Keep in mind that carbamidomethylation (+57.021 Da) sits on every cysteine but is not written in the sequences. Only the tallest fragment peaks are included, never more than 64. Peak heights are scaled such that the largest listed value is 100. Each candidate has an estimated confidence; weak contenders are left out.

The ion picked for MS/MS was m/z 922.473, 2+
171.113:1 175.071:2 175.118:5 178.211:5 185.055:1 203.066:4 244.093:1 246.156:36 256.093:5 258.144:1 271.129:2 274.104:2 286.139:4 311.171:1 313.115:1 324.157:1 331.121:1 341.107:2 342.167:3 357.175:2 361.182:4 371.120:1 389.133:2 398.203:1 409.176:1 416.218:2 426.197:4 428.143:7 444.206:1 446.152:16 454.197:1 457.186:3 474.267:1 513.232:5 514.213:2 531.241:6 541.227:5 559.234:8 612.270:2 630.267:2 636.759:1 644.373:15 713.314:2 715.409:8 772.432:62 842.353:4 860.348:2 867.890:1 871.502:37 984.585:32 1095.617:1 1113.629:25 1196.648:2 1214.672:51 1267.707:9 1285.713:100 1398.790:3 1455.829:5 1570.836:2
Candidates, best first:
#1 DSADGIATELVGAGLLDAR (secure, 99%)
Modified residues: none
Matched intensity: 92%
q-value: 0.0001
Order taken from the database: D1-S2, G14-L15
Interpreted peaks: 175.118 y1 +R, 246.156 y2 +A, 361.182 y3 +D, 474.267 y4 +L, 644.373 y6 +GL, 715.409 y7 +A, 772.432 y8 +G, 871.502 y9 +V, 984.585 y10 +L, 1113.629 y11 +E, 1214.672 y12 +T, 1285.713 y13 +A, 1398.790 y14 +I, 1455.829 y15 +G, 1570.836 y16 +D, 203.066 b2 +DS, 274.104 b3 +A, 389.133 b4 +D, 446.152 b5 +G, 559.234 b6 +I, 630.267 b7 +A, 1095.617 y11-H2O, 1196.648 y12-H2O, 1267.707 y13-H2O, 185.055 b2-H2O, 256.093 b3-H2O, 371.120 b4-H2O, 428.143 b5-H2O, 541.227 b6-H2O, 612.270 b7-H2O, 713.314 b8-H2O, 842.353 b9-H2O, 175.071 a2, 531.241 a6, 171.113 internal GI, 244.093 internal ADG, 286.139 internal DGI, 357.175 internal ADGI

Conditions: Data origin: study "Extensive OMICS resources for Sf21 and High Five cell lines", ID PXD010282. Species in the dataset: Spodoptera frugiperda and Trichoplusia ni. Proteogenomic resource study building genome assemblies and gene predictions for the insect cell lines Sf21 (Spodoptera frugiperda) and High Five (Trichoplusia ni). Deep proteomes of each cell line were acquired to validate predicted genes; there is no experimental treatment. Recorded for this sample: strain: High Five; material: cells; extract: tryptic peptides, high pH reversed-phase prefractionated; method: MaxQuant Andromeda peak list, HCD FTMS. Digestion enzyme: trypsin. Peaks come from MaxQuant's processed lists, in which most multiply charged fragments are given as 1+.